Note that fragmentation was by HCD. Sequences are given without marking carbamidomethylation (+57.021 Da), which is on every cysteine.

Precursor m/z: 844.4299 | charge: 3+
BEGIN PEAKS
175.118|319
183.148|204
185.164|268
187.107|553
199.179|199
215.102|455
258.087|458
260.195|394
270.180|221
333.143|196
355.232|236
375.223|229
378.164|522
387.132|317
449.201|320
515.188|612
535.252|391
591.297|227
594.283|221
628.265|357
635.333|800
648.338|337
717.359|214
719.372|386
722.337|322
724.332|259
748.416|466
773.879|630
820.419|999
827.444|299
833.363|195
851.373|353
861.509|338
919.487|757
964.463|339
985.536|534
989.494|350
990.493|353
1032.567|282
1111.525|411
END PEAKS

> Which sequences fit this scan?
#1 LLQYQEPIPCEQLVTALCDIK | 99%

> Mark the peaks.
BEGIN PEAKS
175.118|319 n/a
183.148|204 n/a
185.164|268 n/a
187.107|553 n/a
199.179|199 a2
215.102|455 n/a
258.087|458 n/a
260.195|394 y2
270.180|221 n/a
333.143|196 n/a
355.232|236 b3
375.223|229 y3
378.164|522 n/a
387.132|317 int(PCE)
449.201|320 n/a
515.188|612 int(PCEQ)
535.252|391 y4
591.297|227 n/a
594.283|221 n/a
628.265|357 n/a
635.333|800 n/a
648.338|337 y5
717.359|214 n/a
719.372|386 y6
722.337|322 n/a
724.332|259 n/a
748.416|466 n/a
773.879|630 y13^2
820.419|999 y7
827.444|299 n/a
833.363|195 n/a
851.373|353 n/a
861.509|338 n/a
919.487|757 y8
964.463|339 n/a
985.536|534 b8
989.494|350 n/a
990.493|353 n/a
1032.567|282 y9
1111.525|411 n/a
END PEAKS

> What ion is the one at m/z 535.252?
The m/z 535.252 peak is y4, meaning the last 4 residues (CDIK), charge 1+.

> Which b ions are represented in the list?
b3 and b8.